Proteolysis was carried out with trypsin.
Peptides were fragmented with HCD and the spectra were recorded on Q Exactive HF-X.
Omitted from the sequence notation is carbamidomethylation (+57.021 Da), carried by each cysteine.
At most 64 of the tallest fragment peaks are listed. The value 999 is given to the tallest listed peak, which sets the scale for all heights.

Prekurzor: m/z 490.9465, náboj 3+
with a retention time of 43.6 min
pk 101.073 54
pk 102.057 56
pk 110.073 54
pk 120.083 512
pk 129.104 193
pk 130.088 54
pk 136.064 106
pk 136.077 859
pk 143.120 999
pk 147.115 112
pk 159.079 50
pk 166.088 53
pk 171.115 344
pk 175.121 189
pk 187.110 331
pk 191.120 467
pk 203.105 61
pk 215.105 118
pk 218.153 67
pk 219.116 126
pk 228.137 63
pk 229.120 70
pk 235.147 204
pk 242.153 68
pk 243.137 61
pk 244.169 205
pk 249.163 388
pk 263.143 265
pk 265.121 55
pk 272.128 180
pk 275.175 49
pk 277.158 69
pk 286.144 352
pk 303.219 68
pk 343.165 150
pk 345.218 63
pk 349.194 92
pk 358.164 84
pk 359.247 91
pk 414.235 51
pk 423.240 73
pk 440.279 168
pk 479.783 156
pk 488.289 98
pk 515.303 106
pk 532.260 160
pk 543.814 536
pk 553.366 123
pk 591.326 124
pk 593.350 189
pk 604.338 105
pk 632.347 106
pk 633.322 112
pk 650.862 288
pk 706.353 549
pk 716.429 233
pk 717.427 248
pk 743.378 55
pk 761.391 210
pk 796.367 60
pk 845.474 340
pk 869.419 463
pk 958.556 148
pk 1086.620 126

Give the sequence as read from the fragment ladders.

The neutral mass is 1469.818 Da for the 3+ precursor at m/z 490.9465.

The y-ion series, read from the C-terminus, with a start of 19.018 (water plus a proton):
y1 175.121: +156.103 = R
y2 303.219: +128.098 = K
y3 440.279: +137.060 = H
y4 553.366: +113.087 = L/I
y5 716.429: +163.063 = Y
y6 845.474: +129.045 = E
y7 958.556: +113.082 = L/I
y? 1086.620: +128.064 = a gap that may be Q, or A + G (this step gives no order)
Remaining mass between the last y ion and MH+: 384.20 = a gap, left open

b ions: N-terminus first, starting mass one proton (1.007):
b2 171.115: +170.108 = a gap that may be A + V, or G + L/I (this step gives no order)
b3 286.144: +115.029 = D

b 286.144 plus y 1086.620 differs from the neutral mass plus two protons by 99.07 = V

Result: [170.108]DV[128.064]LEYLHKR, incomplete where a mass is shown. Read L as L or I.

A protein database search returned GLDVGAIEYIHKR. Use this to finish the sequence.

170.108 Da is GL, whose residues add up to 170.106.
128.064 Da is GA, whose residues add up to 128.059.
Peptide mass: 1469.799 Da (calculated).

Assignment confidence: 99%
Marked peaks:
102.06: immonium E
110.07: immonium H
136.08: immonium Y
143.12: a2
171.12: b2
175.12: y1
187.11: int DV-CO
215.11: int DV
228.14: int VGA
229.12: int LD
242.15: int GAI
243.14: int IE
272.13: int DVG
286.14: b3
303.22: y2
343.17: int DVGA
414.24: y6-H2O²⁺
423.24: y6²⁺
440.28: y3
479.78: y7²⁺
515.30: y8²⁺
543.81: y9²⁺
553.37: y4
593.35: y10²⁺
650.86: y11²⁺
716.43: y5
845.47: y6
958.56: y7
1086.62: y9
Probable second peptide in the scan: IYDLEMAK [z=2] - y1 147.12, y2 218.15, b2 277.16, y3 349.19, y5 591.33, y6 706.35, y7 869.42